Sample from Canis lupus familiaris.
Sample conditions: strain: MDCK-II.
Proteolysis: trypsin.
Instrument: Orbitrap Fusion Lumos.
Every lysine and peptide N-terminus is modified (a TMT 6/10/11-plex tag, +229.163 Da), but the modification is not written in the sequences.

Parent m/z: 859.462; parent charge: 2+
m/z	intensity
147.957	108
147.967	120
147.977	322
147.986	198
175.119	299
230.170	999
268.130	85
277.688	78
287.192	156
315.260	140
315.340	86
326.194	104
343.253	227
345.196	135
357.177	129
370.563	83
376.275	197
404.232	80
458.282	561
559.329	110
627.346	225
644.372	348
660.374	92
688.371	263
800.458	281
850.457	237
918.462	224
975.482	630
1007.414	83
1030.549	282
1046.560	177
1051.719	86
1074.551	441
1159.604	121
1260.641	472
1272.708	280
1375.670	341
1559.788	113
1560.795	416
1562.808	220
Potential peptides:
  LDTETEGVPSTAIR: near certain, 99%
Modified residues: only the fixed ones
Calculated monoisotopic mass: 1716.9097 Da
Share of listed intensity explained: 69%
Cleavages seen: 8 of 13
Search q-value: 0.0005
Organism: Canis lupus
Neutral mass: 1716.909 Da
Assignments: 230.170: intact tag, 975.482: b7, 458.282: b2, 1260.641: y12, 1074.551: b8, 644.372: y6, 1375.670: y13, 175.119: y1, 1030.549: y10, 800.458: y8, 688.371: b4, 850.457: prec-H2O++, 343.253: b1, 627.346: y6-NH3, 918.462: b6, 1046.560: a8, 315.260: a1, 357.177: int. PSTA, 1159.604: y11, 559.329: b3, 660.374: a4